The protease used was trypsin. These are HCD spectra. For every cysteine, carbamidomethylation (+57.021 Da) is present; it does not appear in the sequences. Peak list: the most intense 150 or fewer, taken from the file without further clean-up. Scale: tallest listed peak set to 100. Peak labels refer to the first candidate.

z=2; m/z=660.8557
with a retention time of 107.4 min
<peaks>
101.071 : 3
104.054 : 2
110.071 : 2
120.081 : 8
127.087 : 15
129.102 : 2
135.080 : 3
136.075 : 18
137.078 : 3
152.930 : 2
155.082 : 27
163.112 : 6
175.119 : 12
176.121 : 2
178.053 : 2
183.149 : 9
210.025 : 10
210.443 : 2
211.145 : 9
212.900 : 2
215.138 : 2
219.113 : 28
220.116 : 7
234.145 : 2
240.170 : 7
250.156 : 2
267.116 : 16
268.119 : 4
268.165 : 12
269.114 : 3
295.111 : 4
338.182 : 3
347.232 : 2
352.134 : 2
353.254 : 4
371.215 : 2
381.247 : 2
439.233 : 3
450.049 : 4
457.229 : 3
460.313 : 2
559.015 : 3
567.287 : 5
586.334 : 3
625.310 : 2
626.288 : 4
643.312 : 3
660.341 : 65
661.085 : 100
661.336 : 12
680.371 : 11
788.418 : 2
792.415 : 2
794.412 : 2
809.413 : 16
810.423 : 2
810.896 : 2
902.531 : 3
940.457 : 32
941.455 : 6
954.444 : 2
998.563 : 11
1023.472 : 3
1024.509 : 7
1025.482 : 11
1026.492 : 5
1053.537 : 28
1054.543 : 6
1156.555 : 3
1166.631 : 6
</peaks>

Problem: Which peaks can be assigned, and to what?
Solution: 175.119: y1 +R, 338.182: y2 +Y, 439.233: y3 +T, 567.287: y4 +Q, 680.371: y5 +L, 809.413: y6 +E, 940.457: y7 +M, 1053.537: y8 +L, 1166.631: y9 +I, 155.082: b2 +GP, 268.165: b3 +I, 381.247: b4 +L, 250.156: b3-18, 127.087: a2, 240.170: a3, 353.254: a4, 183.149: internal PI-28, 211.145: internal PI, 101.071: imm(Q), 104.054: imm(M), 136.075: imm(Y), 137.078: imm(Y) 13C, 176.121: y1 13C, 810.423: y6 13C, 941.455: y7 13C, 1054.543: y8 13C

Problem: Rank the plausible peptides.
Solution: GPILMELQTYR (confidence 99%)

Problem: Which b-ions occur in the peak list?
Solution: b2, b3 and b4.

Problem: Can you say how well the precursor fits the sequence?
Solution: Computed m/z 660.8527, giving +4.6 ppm error.